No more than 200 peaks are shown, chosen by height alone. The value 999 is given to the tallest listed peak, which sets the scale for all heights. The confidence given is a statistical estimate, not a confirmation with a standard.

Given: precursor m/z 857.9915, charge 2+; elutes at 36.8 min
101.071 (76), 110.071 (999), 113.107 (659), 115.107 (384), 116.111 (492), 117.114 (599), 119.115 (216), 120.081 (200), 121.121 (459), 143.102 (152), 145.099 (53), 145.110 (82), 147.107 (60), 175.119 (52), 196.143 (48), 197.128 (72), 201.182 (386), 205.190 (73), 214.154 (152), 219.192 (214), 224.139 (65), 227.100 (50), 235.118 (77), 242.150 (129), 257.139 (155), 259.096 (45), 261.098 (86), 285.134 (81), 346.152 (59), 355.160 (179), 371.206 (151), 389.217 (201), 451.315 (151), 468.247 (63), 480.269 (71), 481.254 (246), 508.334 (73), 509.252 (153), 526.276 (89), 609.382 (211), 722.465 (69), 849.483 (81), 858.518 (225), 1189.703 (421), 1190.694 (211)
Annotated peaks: 110.071 imm. H, 113.107 reporter ion, 117.114 reporter ion, 116.111 reporter ion, 121.121 reporter ion, 1189.703 y8, 115.107 reporter ion, 119.115 reporter ion, 609.382 y3, 389.217 b3, 355.160 int(PEQ), 257.139 int(FH-CO), 509.252 b4-NH3, 214.154 a2, 451.315 y1, 371.206 b3-H2O, 242.150 b2, 526.276 b4, 285.134 int(FH), 849.483 precursor-NH3++, 235.118 int(HP), 101.071 a1, 508.334 y2, 722.465 y4, 224.139 b2-H2O, 227.100 int(PE)
First choice: QLFHPEQLITGK[+304.2054], probability 90%; else QIFHPEQLITGK[+304.2054], probability 10%
Leucine and isoleucine cannot be told apart here.
Formula: C72[13C]7H127N20[15N]O21; Monoisotopic mass: 1713.9721 Da; Share of listed intensity explained: 73%; Backbone bonds with an ion: 7 of 11; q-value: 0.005; Order taken from the database: Q1-L2, P5-L8

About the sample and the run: The digestion used trypsin. Measurements were performed with Q Exactive as the instrument.